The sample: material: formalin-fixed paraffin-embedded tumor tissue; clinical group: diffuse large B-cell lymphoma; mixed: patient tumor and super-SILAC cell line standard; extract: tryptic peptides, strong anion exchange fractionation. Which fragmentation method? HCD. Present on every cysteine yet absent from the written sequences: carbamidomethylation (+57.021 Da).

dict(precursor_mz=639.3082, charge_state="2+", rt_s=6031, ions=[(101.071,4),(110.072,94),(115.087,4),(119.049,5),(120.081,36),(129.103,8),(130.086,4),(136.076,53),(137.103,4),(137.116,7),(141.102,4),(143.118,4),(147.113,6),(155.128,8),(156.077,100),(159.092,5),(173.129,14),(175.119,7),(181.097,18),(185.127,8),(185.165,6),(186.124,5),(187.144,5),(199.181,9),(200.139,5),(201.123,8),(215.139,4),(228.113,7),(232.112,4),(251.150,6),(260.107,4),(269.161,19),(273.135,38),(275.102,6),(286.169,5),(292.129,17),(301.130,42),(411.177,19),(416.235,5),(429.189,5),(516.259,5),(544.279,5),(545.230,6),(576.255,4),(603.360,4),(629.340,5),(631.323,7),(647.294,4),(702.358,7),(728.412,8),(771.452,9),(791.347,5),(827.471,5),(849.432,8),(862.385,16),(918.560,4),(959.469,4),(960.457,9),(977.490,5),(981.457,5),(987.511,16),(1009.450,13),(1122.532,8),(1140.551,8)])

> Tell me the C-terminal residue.
Histidine, written H.

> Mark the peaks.
156.08 = y1 | 110.07 = H immonium | 136.08 = Y immonium | 301.13 = b2 | 273.14 = a2 | 120.08 = F immonium | 269.16 = y2 | 411.18 = b3-18 | 292.13 = internal YQ | 862.39 = b8 | 1009.45 = b9 | 960.46 = y9-17 | 849.43 = y8 | 1122.53 = b10 | 1140.55 = y10 | 631.32 = y6 | 702.36 = y7 | 251.15 = y2-18 | 416.24 = y3 | 791.35 = b7 | 977.49 = y9 | 544.28 = y5 | 981.46 = a9 | 429.19 = b3 | 647.29 = b5 | 101.07 = Q immonium | 959.47 = y9-18 | 576.26 = b4

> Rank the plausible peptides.
HYQFASGAFLH
Conf.: 0.99
Not ruled out: nothing close

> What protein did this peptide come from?
Programmed cell death 6-interacting protein (PDCD6IP, Q8WUM4), residues 152 to 162.

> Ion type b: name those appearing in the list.
b2, b3, b4, b5, b7, b8, b9 and b10.

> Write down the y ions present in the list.
y1, y2, y3, y5, y6, y7, y8, y9 and y10.